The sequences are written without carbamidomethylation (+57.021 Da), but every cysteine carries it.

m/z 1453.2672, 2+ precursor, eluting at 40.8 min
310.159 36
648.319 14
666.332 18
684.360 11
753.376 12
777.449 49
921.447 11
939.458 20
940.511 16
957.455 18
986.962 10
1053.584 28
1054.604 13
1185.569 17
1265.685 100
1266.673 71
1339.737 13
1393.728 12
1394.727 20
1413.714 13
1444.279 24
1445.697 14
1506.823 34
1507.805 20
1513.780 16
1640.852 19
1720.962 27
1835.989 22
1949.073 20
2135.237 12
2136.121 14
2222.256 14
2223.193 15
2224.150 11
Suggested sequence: EVTK(bio)SSVLDTILQPDLYPELYKK
Est. probability: 35%
Ion assignments:
| m/z | ion |
|---|---|
| 777.45 | y6 |
| 940.51 | y7 +Y |
| 1053.58 | y8 +L |
| 1265.69 | y10 +PD |
| 1393.73 | y11 +Q |
| 1506.82 | y12 +L |
| 1720.96 | y14 +TI |
| 1835.99 | y15 +D |
| 1949.07 | y16 +L |
| 957.46 | b7 |
| 1185.57 | b9 +LD |
| 1640.85 | b13 |
| 666.33 | b4-H2O |
| 939.46 | b7-H2O |
| 1444.28 | prec-H2O²⁺ |
| 1394.73 | y11 iso1 |

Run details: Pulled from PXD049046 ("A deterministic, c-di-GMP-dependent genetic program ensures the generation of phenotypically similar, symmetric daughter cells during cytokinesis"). Species of origin: Myxococcus xanthus. Experimental condition: material: cells; treatment: biotin 100 µM and cephalexin 35 µg/ml; time: 4 h; medium: 1% CTT liquid medium; extract: streptavidin enrichment of biotinylated proteins, on-bead tryptic digest. The digesting enzyme was trypsin. Recorded with HCD fragmentation (instrument: Orbitrap Exploris 480).